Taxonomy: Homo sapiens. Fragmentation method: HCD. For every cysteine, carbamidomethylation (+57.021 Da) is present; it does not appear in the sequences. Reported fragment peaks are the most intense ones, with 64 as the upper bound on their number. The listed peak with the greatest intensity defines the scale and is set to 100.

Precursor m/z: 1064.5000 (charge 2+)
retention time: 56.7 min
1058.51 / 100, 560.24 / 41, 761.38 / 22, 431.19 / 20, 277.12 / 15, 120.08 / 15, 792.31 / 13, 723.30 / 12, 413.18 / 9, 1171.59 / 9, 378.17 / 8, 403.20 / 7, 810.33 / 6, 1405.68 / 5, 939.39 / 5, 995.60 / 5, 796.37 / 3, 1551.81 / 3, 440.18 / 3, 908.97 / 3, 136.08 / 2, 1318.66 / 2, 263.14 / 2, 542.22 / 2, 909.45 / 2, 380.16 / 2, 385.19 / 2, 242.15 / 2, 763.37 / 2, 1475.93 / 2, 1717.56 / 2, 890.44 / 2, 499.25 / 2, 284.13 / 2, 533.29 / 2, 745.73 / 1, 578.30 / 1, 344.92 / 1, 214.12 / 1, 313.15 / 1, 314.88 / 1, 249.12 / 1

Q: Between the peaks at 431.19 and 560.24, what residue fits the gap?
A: The observed gap, 129.05, agrees with the residue mass of glutamate (E), 129.04.

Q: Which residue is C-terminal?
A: F (phenylalanine).

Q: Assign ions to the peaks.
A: y10 = 1058.51; b5 = 560.24; y7 = 761.38; b4 = 431.19; int(FE) = 277.12; imm(F) = 120.08; b7-H2O = 792.31; b6 = 723.30; b4-H2O = 413.18; y11 = 1171.59; int(TFE) = 378.17; a4 = 403.20; b7 = 810.33; y13 = 1405.68; b8-H2O = 939.39; int(FEY) = 440.18; imm(Y) = 136.08; y12 = 1318.66; y2 = 263.14; b5-H2O = 542.22; int(PMGGR) = 499.25; b3 = 284.13; y5 = 533.29

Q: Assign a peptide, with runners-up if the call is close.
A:
* [Gln->pyro-Glu]-QATFEYSFIPAEPMGGRPF | 0.99

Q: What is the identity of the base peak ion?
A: At m/z 1058.51 the ion is y10, which denotes the last 10 residues (PAEPMGGRPF), charge 1+.

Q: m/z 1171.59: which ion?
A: The signal at m/z 1171.59 corresponds to y11, namely the last 11 residues (IPAEPMGGRPF), charge 1+.